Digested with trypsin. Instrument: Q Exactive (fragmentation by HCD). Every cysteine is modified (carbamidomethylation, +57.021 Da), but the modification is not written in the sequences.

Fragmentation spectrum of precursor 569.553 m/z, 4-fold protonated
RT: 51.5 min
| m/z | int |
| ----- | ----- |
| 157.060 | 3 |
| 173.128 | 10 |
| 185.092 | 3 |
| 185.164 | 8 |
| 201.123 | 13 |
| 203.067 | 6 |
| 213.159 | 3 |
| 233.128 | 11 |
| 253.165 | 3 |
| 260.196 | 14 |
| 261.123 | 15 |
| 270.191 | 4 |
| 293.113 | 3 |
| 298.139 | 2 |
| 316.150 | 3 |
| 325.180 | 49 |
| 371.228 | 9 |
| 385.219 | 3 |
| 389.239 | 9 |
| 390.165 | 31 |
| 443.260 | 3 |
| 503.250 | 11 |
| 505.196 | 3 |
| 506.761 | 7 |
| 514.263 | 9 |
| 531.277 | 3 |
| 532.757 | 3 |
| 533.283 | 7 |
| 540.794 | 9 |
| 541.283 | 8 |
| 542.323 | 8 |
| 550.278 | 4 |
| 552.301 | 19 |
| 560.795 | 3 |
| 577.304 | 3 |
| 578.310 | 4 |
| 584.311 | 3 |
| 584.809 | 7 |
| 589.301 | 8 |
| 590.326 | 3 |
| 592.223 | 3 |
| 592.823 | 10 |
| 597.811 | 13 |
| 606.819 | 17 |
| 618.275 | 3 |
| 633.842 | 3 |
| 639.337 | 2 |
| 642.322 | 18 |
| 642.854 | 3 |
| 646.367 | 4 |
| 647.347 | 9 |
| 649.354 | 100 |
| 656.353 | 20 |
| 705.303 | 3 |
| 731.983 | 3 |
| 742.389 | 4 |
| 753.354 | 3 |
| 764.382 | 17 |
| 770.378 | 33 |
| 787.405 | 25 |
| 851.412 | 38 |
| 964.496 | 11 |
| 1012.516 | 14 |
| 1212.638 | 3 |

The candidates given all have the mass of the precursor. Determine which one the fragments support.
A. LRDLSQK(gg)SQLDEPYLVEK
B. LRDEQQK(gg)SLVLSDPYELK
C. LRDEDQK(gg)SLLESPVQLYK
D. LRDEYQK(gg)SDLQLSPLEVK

B
b and y ions matched: 3 for A, 19 for B, 3 for C and 3 for D.

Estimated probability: 0.99
Peak assignments:
260.196: y(2)
389.239: y(3)
552.301: y(4)
649.354: y(5)
325.180: y(5)++
764.382: y(6)
851.412: y(7)
964.496: y(8)
541.283: y(17)++++
270.191: b(2)
385.219: b(3)
514.263: b(4)
642.322: b(5)
770.378: b(6)
1012.516: b(7)
506.761: b(7)++
550.278: b(8)++
1212.638: b(9)
606.819: b(9)++
656.353: b(10)++
371.228: y(3)-H2O
253.165: b(2)-NH3
753.354: b(6)-NH3
597.811: b(9)-H2O++
647.347: b(10)-H2O++
173.128: int. SL-CO
185.164: int. LV-CO
201.123: int. SL
203.067: int. SD
213.159: int. LV
233.128: int. PY-CO
261.123: int. PY
293.113: int. YE
298.139: int. LSD-H2O
316.150: int. LSD
390.165: int. PYE
443.260: int. K(gg)SL
503.250: int. PYEL
505.196: int. DPYE